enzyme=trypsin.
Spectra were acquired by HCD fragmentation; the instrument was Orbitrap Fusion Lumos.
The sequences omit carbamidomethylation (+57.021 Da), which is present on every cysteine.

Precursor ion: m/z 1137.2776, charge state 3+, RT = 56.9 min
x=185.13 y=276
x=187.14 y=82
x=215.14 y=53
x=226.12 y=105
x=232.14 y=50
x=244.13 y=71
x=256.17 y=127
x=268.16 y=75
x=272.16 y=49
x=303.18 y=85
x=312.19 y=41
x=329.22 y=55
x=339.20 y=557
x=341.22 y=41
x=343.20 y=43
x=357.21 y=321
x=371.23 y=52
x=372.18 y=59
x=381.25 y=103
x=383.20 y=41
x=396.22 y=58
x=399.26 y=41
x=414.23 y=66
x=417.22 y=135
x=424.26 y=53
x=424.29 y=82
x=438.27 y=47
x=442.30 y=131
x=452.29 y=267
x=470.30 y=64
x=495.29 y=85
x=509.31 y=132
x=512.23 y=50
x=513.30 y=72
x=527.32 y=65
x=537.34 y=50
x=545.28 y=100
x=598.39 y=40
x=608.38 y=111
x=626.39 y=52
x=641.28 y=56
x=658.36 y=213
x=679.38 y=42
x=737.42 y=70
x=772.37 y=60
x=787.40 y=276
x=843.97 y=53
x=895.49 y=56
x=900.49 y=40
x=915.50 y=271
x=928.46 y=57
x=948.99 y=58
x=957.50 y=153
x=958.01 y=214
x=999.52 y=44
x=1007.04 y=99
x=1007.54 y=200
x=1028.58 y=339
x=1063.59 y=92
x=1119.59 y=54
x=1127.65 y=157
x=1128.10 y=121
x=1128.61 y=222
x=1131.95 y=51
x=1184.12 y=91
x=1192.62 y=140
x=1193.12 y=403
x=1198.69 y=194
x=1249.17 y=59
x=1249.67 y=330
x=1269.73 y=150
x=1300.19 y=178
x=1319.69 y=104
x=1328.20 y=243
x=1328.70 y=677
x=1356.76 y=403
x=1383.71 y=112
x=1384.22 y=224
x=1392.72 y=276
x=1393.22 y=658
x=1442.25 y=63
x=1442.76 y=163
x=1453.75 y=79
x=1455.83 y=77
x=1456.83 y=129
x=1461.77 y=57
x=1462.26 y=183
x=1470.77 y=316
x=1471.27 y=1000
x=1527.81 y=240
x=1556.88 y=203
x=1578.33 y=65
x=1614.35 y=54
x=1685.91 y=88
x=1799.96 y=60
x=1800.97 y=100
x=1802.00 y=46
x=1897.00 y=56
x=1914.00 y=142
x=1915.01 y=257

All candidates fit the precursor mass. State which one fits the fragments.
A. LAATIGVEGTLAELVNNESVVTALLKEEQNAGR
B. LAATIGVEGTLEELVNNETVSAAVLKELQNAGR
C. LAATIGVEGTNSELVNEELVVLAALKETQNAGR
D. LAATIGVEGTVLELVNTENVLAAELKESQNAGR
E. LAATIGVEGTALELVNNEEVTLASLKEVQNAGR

Choice B, LAATIGVEGTLEELVNNETVSAAVLKELQNAGR.

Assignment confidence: high, 99%
Peak assignments:
mz,ion
232.14,y2
303.18,y3
417.22,y4
545.28,y5
658.36,y6
787.40,y7
915.50,y8
1028.58,y9
1127.65,y10
1198.69,y11
1269.73,y12
1356.76,y13
1455.83,y14
1556.88,y15
1685.91,y16
1799.96,y17
900.49,y17++
1914.00,y18
957.50,y18++
1007.04,y19++
1063.59,y20++
1128.10,y21++
1192.62,y22++
1249.17,y23++
1328.20,y25++
1392.72,y26++
1442.25,y27++
1470.77,y28++
185.13,b2
256.17,b3
357.21,b4
470.30,b5
527.32,b6
626.39,b7
948.99,y18-NH3++
1119.59,y21-NH3++
1184.12,y22-NH3++
1319.69,y25-NH3++
1383.71,y26-H2O++
1384.22,y26-NH3++
1461.77,y28-H2O++
1462.26,y28-NH3++
339.20,b4-H2O
452.29,b5-H2O
509.31,b6-H2O
608.38,b7-H2O
737.42,b8-H2O
895.49,b10-H2O
329.22,a4
442.30,a5
598.39,a7
187.14,int. TI-CO
215.14,int. TI
226.12,int. AAT-H2O
244.13,int. AAT
272.16,int. TIG
343.20,int. ATIG
371.23,int. LKE
372.18,int. LEE
958.01,y18++ isotope
1007.54,y19++ isotope
1128.61,y21++ isotope
1328.70,y25++ isotope
1393.22,y26++ isotope
1442.76,y27++ isotope
1456.83,y14 isotope
1471.27,y28++ isotope
1800.97,y17 isotope
1915.01,y18 isotope